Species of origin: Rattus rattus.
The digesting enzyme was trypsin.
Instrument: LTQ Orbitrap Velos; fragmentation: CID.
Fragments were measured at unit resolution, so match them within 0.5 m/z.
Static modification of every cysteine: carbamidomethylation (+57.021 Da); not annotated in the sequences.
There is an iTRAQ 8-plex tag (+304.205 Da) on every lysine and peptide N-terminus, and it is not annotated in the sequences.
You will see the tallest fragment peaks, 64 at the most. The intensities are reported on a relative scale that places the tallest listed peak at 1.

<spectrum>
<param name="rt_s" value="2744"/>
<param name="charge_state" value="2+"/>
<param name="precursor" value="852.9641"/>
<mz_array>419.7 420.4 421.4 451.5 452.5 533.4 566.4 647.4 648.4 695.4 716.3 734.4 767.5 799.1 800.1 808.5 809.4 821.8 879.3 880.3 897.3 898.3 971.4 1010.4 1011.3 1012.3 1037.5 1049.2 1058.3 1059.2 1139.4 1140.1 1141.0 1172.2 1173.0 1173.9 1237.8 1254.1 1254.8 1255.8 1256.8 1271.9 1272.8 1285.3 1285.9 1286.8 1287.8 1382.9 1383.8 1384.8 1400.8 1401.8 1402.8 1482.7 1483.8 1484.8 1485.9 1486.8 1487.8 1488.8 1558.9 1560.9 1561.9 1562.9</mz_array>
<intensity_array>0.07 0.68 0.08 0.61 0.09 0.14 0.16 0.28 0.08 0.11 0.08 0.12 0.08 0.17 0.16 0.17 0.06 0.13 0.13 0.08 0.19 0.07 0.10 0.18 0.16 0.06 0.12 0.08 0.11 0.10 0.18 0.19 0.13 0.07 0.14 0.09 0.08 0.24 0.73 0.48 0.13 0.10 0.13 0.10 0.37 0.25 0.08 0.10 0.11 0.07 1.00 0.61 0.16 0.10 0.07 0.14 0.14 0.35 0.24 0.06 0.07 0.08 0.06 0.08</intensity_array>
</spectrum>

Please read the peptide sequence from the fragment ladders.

The neutral mass calculated from the precursor m/z 852.9641 and charge 2+ is 1703.914 Da.

y series | from C-terminus | start H2O + H+ (19.018):
y1 451.5: +432.5 = K(+304.21)
y2 566.4: +114.9 = D
y3 695.4: +129.0 = E
y4 808.5: +113.1 = L/I
y5 971.4: +162.9 = Y
y? 1285.9: +314.5 = a mass that would fit Q + W
From the last y ion up to MH+: 419.0 = D with the terminal +304.21

b ions in order from the N-terminus, measured from a proton (1.007):
b1 420.4: +419.4 = D with the terminal +304.21
b2 533.4: +113.0 = L/I
b3 647.4: +114.0 = N
b4 734.4: +87.0 = S
b5 897.3: +162.9 = Y
b? 1254.8: +357.5 = residues left unassigned
MH+ minus water minus the last b ion: 432.1 = K(+304.21)

DLNSYLEDK, calculated mass 1703.919 Da, is the peptide that was matched. The ladders do not distinguish L from I.

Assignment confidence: confident
Annotation:
ion	m/z
b1	420.4
b1 M+1	421.4
y1	451.5
y1 M+1	452.5
b2	533.4
y2	566.4
b3	647.4
b3 M+1	648.4
y3	695.4
b4	734.4
y4	808.5
y4 M+1	809.4
b5	897.3
b5 M+1	898.3
y5	971.4
b8-NH3	1237.8
b8	1254.8
b8 M+1	1255.8
y8	1285.9
y8 M+1	1286.8